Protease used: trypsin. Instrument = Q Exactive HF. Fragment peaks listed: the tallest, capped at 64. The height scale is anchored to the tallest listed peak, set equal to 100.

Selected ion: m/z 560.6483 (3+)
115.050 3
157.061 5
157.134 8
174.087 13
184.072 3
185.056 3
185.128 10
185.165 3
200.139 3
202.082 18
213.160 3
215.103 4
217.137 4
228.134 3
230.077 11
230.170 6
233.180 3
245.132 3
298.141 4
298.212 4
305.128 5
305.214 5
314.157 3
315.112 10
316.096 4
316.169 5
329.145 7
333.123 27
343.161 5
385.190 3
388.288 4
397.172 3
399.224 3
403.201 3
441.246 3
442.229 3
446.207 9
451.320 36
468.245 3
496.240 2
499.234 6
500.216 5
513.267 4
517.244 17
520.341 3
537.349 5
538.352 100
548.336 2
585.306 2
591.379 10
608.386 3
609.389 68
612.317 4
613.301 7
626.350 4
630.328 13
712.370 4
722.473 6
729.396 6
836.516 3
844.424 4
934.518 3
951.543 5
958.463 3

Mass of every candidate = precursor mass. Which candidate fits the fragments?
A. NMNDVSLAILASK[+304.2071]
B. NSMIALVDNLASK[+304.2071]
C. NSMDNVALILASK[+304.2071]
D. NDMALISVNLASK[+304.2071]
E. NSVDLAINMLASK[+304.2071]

B
Matched b and y ions: 5 for A, 14 for B, 7 for C, 8 for D and 6 for E.

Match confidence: very strong
Peak assignments: 538.352 y2, 609.389 y3, 451.320 y1, 333.123 b3, 202.082 b2, 517.244 b5, 630.328 b6, 174.087 a2, 230.077 DN internal, 185.128 IA internal, 315.112 b3-H2O, 591.379 y3-H2O, 446.207 b4, 157.134 IA-CO internal, 329.145 VDN internal, 613.301 b6-NH3, 722.473 y4, 729.396 b7, 499.234 b5-H2O, 951.543 y6, 316.169 MIA internal, 500.216 b5-NH3, 305.214 cleaved tag, 305.128 a3, 343.161 DNL internal, 217.137 MI-CO internal, 215.103 VD internal, 612.317 b6-H2O, 298.212 IAL internal, 844.424 b8, 316.096 b3-NH3, 712.370 b7-NH3, 200.139 NL-CO internal, 442.229 LVDN internal, 245.132 MI internal, 185.056 b2-NH3, 228.134 NL internal, 184.072 b2-H2O, 185.165 LV-CO internal, 836.516 y5, 403.201 SMIA internal, 213.160 LV internal, 399.224 ALVD internal, 520.341 y2-H2O, 958.463 b9, 934.518 y6-NH3